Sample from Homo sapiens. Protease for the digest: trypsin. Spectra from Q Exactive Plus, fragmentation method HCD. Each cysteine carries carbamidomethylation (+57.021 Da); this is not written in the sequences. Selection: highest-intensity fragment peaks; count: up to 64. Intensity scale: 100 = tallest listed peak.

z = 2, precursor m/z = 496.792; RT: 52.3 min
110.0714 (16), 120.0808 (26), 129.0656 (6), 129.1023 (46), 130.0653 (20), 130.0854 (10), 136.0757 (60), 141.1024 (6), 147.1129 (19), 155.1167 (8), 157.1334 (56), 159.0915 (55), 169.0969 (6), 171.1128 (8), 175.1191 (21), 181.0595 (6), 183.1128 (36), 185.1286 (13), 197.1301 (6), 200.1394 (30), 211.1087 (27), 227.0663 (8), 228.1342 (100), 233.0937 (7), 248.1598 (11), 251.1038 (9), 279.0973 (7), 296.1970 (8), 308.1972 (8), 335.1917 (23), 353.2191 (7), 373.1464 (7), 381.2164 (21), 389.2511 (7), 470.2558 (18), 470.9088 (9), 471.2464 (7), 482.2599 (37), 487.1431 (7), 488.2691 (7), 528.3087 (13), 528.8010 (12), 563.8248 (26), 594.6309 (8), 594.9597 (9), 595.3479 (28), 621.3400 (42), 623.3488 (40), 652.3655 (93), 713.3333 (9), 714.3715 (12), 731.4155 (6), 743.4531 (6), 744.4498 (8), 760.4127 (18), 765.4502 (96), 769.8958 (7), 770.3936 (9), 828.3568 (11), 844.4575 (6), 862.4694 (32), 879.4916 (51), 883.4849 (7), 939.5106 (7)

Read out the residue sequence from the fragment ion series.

The precursor, m/z 496.792 with charge state 2+, has neutral mass 991.569 Da.

Here is the y series, read from the C-terminus and starting from water plus a proton (19.018):
y1 147.1129: +128.0951 = K
y2 248.1598: +101.0469 = T
y3 335.1917: +87.0319 = S
y4 482.2599: +147.0682 = F
y5 595.3479: +113.0880 = L/I
y6 652.3655: +57.0176 = G
y7 765.4502: +113.0847 = L/I
y8 879.4916: +114.0414 = N
How far from the last y ion to MH+? 113.09 = L/I

Match: LNLGLFSTK, calculated mass 991.570 Da. The mass differences alone cannot distinguish L from I.

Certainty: 99%
Interpreted peaks:
b2: 228.1342
y7: 765.4502
y6: 652.3655
y8: 879.4916
y1-H2O: 129.1023
y4: 482.2599
y8-NH3: 862.4694
a2: 200.1394
y5: 595.3479
b2-NH3: 211.1087
imm. F: 120.0808
y3: 335.1917
b4-NH3: 381.2164
y1: 147.1129
y2: 248.1598
y1-NH3: 130.0854
int(LG): 171.1128